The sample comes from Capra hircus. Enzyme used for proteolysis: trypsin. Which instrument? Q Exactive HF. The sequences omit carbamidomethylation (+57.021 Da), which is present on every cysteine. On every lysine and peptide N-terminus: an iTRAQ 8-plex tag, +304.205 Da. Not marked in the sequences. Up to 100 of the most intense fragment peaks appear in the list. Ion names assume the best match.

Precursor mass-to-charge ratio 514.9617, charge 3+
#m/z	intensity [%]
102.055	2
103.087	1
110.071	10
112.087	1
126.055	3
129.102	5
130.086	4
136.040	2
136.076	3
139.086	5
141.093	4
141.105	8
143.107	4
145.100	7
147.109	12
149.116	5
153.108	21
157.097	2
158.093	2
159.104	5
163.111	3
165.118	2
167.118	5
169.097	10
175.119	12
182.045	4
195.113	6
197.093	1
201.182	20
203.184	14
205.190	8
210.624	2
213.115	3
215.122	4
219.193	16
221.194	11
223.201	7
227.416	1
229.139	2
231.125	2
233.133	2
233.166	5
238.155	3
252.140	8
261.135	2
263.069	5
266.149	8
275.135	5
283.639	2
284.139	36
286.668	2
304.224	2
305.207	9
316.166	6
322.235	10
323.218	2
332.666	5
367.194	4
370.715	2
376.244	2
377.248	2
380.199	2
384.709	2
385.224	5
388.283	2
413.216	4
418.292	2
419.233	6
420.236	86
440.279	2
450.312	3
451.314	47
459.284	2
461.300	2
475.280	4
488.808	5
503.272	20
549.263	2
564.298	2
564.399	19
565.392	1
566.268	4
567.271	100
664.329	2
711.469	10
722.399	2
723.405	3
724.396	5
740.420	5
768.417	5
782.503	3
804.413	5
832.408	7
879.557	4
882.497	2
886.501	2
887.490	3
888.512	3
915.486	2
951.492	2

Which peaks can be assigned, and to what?
266.149 = PPA internal; 316.166 = PAF internal; 413.216 = PPAF internal; 420.236 = b1; 440.279 = y5^2; 451.314 = y1; 488.808 = y6^2; 503.272 = b2-CH4SO; 549.263 = b2-H2O; 564.399 = y2; 567.271 = b2; 664.329 = b3; 711.469 = y3; 768.417 = b5-CH4SO; 782.503 = y4; 804.413 = a5; 832.408 = b5; 879.557 = y5; 915.486 = b6-CH4SO

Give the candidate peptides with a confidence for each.
DM(+15.99)PPAFIK
ID confidence: very strong

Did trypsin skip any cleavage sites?
Zero missed sites.